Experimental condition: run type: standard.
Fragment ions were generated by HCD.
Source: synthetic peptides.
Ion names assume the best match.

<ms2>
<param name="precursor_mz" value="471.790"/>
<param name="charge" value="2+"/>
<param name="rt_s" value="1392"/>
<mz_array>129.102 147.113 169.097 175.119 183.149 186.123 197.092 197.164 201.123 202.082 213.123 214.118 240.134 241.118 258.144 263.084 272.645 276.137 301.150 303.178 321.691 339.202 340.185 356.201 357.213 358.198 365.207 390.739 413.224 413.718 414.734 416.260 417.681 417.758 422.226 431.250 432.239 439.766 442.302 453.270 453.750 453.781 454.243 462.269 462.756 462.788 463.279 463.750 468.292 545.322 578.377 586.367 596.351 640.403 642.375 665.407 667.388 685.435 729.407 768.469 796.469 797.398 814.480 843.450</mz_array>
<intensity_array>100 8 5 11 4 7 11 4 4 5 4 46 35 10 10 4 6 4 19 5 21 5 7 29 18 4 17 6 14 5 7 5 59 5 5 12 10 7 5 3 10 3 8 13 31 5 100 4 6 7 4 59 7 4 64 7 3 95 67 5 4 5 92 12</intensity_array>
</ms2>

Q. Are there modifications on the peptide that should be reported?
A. No modifications to list.

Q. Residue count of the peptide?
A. 8 residues.

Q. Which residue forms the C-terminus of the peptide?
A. R, arginine.

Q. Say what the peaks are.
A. y1 +R 175.12; y2 +Q 303.18; y3 +L 416.26; y5 +LG 586.37; y6 +V 685.44; y7 +E 814.48; b2 +KE 258.14; b3 +V 357.21; b6 +LGL 640.40; b7 +Q 768.47; y7-H2O 796.47; b2-H2O 240.13; b2-NH3 241.12; b3-H2O 339.20; b3-NH3 340.19; b4-NH3 453.27; precursor-H2O²⁺ 462.79; precursor-NH3²⁺ 463.28

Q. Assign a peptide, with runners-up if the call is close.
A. KEVLGLQR
Est. probability: 99%